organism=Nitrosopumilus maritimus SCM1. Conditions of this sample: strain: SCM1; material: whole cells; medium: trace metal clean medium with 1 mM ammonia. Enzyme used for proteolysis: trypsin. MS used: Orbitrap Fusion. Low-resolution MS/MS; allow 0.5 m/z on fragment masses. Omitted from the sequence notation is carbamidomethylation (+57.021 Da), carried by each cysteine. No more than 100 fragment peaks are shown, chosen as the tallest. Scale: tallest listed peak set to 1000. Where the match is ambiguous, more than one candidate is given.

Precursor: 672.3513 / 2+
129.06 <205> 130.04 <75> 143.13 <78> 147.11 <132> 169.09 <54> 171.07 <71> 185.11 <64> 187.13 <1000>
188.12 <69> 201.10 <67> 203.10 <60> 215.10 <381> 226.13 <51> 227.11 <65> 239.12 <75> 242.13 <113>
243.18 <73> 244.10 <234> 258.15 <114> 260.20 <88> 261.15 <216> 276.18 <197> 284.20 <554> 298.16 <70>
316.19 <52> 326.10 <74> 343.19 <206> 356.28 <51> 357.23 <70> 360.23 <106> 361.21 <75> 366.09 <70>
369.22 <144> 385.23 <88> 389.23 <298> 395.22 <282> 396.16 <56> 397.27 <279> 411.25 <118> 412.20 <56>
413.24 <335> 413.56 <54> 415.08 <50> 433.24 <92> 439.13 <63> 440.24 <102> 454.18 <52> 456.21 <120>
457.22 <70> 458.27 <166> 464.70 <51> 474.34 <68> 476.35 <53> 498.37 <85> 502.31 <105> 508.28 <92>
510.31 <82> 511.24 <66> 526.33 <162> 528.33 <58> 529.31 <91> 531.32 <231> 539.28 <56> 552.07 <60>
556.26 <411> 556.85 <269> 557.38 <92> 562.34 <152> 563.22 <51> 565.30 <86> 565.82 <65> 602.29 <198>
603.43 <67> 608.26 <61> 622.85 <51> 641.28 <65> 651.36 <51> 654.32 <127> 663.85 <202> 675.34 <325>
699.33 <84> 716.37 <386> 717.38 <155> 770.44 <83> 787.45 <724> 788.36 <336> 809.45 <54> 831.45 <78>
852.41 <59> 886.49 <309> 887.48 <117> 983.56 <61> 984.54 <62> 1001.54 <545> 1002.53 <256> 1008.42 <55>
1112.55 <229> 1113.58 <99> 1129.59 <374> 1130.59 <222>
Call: TLQDVANAGNVNK
Confidence: firm
Other contenders: none found
Monoisotopic mass: 1342.6841 Da | Precursor mass error: +2.9 ppm | Explained intensity: 51% | From protein: Transcription factor TFIIB cyclin-related (Nmar_0979, A9A3E3) | Observed mass: 1342.688 Da | Residues the ladder does not order: T1-L2
Ion assignments: 129.06 y1-H2O+, 147.11 y1+, 187.13 a2+, 215.10 b2+, 244.10 y2-NH3+, 261.15 y2+, 326.10 b3-NH3+, 343.19 b3+, 360.23 y3+, 440.24 b4-H2O+, 456.21 y4-H2O+, 458.27 b4+, 474.34 y4+, 529.31 a5+, 531.32 y5+, 539.28 b5-H2O+, 565.30 y11++, 602.29 y6+, 603.43 y6+ iso1, 699.33 y7-NH3+, 716.37 y7+, 717.38 y7+ iso1, 787.45 y8+, 788.36 y8+ iso1, 852.41 b9-H2O+, 886.49 y9+, 887.48 y9+ iso1, 983.56 y10-H2O+, 1001.54 y10+, 1002.53 y10+ iso1, 1112.55 y11-NH3+, 1113.58 y11-NH3+ iso1, 1129.59 y11+, 1130.59 y11+ iso1